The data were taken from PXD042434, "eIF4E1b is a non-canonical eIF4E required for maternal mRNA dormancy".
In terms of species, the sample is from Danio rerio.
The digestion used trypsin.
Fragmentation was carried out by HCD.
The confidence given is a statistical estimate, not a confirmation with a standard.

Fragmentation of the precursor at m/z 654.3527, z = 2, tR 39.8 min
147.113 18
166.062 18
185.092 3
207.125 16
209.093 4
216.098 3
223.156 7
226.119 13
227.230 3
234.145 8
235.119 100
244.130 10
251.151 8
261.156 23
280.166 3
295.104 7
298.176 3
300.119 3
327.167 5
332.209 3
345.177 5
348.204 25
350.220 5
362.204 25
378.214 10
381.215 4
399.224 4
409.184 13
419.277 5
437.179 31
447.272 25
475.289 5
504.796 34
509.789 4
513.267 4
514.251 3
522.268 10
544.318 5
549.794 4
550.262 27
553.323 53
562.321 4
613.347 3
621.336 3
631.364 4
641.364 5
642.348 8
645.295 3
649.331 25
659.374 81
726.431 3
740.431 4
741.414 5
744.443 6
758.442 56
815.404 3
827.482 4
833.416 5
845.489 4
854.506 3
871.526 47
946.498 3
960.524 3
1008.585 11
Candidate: SDPHIVPSITNK [near certain, 99%]
PTMs: none | Precursor mass error: +2.1 ppm | Share of listed intensity explained: 85% | Bond coverage: 10 of 11 | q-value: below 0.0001 | Species: Danio rerio | Residues the ladder does not order: S1-D2
Fragment ions:
147.113 18 y1
166.062 18 none
185.092 3 int PS
207.125 16 int PH-CO
209.093 4 none
216.098 3 int TN
223.156 7 int HI-CO
226.119 13 none
227.230 3 none
234.145 8 none
235.119 100 int PH
244.130 10 y2-NH3
251.151 8 int HI
261.156 23 y2
280.166 3 int PSI-H2O
295.104 7 none
298.176 3 int PSI
300.119 3 b3
327.167 5 none
332.209 3 none
345.177 5 y3-NH3
348.204 25 int PHI
350.220 5 int HIV
362.204 25 y3
378.214 10 none
381.215 4 none
399.224 4 int PSIT
409.184 13 a4
419.277 5 none
437.179 31 b4
447.272 25 int PHIV
475.289 5 y4
504.796 34 y9²⁺
509.789 4 none
513.267 4 int PSITN
514.251 3 none
522.268 10 a5
544.318 5 none
549.794 4 none
550.262 27 b5
553.323 53 y10²⁺
562.321 4 y5
613.347 3 none
621.336 3 a6
631.364 4 none
641.364 5 y6-H2O
642.348 8 y6-NH3
645.295 3 none
649.331 25 b6
659.374 81 y6
726.431 3 none
740.431 4 y7-H2O
741.414 5 y7-NH3
744.443 6 none
758.442 56 y7
815.404 3 b8-H2O
827.482 4 none
833.416 5 b8
845.489 4 none
854.506 3 y8-NH3
871.526 47 y8
946.498 3 b9
960.524 3 none
1008.585 11 y9